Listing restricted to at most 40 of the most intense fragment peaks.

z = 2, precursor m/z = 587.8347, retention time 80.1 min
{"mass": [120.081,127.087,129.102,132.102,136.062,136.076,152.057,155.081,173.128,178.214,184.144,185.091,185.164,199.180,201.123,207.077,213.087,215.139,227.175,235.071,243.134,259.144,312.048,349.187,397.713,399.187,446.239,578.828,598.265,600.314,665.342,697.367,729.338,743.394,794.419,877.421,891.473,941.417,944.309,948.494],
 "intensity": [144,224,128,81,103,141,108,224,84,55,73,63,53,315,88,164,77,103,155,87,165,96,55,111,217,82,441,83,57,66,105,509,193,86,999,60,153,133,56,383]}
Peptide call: ILGPPPPSFHL (99%)
Mods: none; Formula: C58H87N13O13; Precursor error: +0.2 ppm; Explained intensity: 64%; Backbone bonds with an ion: 6 of 10; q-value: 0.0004; Protein: Matrin-3 (MATR3, P43243); Protein positions: 355-365; Observed mass: 1173.655 Da
Annotated peaks: [(132.102, "y1"), (600.314, "y5"), (697.367, "y6"), (349.187, "y6^2"), (794.419, "y7"), (397.713, "y7^2"), (891.473, "y8"), (446.239, "y8^2"), (948.494, "y9"), (227.175, "b2"), (199.180, "a2"), (578.828, "parent-H2O^2"), (127.087, "internal-GP-CO"), (155.081, "internal-GP"), (185.091, "internal-PS"), (120.081, "imm. F")]

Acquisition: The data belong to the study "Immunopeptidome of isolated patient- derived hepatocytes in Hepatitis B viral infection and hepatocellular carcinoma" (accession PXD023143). The sample originates from Homo sapiens. Sample details: extract: HLA-I bound peptides (immunoprecipitation). Keep in mind that nobody digested this sample with a protease before measuring it. How were the spectra acquired? On Orbitrap Fusion Lumos, using HCD.